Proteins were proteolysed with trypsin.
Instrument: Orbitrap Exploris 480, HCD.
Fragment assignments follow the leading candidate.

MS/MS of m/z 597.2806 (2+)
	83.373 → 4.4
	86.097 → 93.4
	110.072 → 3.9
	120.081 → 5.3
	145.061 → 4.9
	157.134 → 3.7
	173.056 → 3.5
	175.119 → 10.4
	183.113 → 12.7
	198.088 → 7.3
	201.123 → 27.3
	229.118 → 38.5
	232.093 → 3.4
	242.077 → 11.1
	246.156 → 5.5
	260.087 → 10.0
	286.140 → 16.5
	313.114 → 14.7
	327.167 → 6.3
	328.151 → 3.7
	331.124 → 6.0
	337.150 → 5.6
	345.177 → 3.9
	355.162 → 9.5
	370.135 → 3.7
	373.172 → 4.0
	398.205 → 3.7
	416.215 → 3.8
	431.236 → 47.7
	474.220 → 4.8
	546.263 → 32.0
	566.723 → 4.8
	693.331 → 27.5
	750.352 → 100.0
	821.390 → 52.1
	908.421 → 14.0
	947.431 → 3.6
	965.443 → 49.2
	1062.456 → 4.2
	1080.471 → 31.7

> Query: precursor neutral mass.
That works out to 1192.547 Da: (m/z − 1.00728) × 2.

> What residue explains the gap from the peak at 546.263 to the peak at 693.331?
The spacing of 147.068 matches phenylalanine (F), whose residue mass is 147.068.

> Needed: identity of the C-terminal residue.
Arginine (R)

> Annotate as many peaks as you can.
y1 +R 175.119, y2 +A 246.156, y4 +GQ 431.236, y5 +D 546.263, y6 +F 693.331, y7 +G 750.352, y8 +A 821.390, y9 +S 908.421, y10 +G 965.443, y11 +D 1080.471, b2 +LD 229.118, b3 +G 286.140, b4 +S 373.172, y10-H2O 947.431, y10-H2O²⁺ 474.220, y11-H2O 1062.456, b4-H2O 355.162, a2 201.123, a4 345.177, internal GS 145.061, internal DG 173.056, internal DGS-H2O 242.077, internal DGS 260.087, internal DGSA 331.124, Imm-L/I 86.097, Imm-F 120.081

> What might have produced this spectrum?
LDGSAGFDGQAR (confidence 99%)

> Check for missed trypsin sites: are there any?
Missed sites: 0.

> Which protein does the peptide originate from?
ABC transporter related protein (Pden_4066, A1B9D8), residues 334 to 345.

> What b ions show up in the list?
b2, b3 and b4.

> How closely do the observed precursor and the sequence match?
The calculated m/z is 597.2809, so the error is -0.5 ppm.